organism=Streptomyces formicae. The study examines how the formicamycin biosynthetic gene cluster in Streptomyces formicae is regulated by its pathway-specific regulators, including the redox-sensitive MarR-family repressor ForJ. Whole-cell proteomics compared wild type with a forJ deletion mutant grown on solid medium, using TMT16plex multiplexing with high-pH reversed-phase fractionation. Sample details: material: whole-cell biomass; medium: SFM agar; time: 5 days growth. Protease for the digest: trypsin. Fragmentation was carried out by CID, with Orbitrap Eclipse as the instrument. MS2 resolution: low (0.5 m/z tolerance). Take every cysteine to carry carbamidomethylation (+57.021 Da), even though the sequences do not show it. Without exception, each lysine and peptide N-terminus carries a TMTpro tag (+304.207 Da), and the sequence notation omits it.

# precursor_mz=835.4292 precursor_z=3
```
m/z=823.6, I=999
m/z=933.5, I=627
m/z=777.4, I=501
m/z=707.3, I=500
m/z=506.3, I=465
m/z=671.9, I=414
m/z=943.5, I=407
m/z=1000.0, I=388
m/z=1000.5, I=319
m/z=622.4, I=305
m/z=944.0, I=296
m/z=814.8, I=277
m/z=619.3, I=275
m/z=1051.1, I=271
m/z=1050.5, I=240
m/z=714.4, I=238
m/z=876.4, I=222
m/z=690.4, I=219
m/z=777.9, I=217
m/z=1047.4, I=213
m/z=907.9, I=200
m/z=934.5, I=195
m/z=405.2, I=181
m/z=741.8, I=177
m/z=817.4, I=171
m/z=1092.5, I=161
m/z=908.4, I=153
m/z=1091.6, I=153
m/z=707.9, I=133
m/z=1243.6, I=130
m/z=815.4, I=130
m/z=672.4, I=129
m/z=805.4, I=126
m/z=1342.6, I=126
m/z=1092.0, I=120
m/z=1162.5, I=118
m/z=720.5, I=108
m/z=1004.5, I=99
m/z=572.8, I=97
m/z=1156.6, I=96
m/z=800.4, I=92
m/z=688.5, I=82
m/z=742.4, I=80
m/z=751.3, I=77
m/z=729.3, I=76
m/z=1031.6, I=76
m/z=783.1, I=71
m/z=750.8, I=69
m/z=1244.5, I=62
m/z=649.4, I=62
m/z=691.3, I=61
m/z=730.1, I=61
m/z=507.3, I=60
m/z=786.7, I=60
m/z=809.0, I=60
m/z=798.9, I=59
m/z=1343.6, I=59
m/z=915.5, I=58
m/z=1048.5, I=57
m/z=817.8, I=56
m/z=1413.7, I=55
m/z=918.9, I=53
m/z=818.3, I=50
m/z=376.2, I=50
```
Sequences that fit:
1. AWSADPDPVVASAGWALTTER | 0.99
PTMs: only the fixed ones; Formula: C106[13C]7H171N27[15N]2O35; Calculated mass: 2503.2668 Da; Error: -0.4 ppm; Source protein: DNA alkylation repair enzyme (KY5_7688, A0A291QMG9); Location: 115-135
Peak assignments: 405.2 (y3); 506.3 (y4); 619.3 (y5); 690.4 (y6); 876.4 (y7); 933.5 (y8); 1004.5 (y9); 1091.6 (y10); 1162.5 (y11); 729.3 (y14^2+); 376.2 (b1); 649.4 (b3); 1047.4 (b7); 1243.6 (b9); 1342.6 (b10); 671.9 (b10^2+); 1413.7 (b11); 707.3 (b11^2+); 751.3 (b12^2+); 814.8 (b14^2+); 907.9 (b15^2+); 943.5 (b16^2+); 1000.0 (b17^2+); 1050.5 (b18^2+); 817.4 (b5-H2O); 741.8 (b12-H2O^2+); 777.4 (b13-H2O^2+); 1092.0 (b19-H2O^2+); 1156.6 (b20-H2O^2+); 572.8 (y11-H2O^2+ or b8^2+); 622.4 (b9^2+ or y12-H2O^2+); 720.5 (b4 or y14-H2O^2+); 507.3 (y4 isotope); 691.3 (y6 isotope); 934.5 (y8 isotope); 1048.5 (b7 isotope); 1244.5 (b9 isotope); 1343.6 (b10 isotope)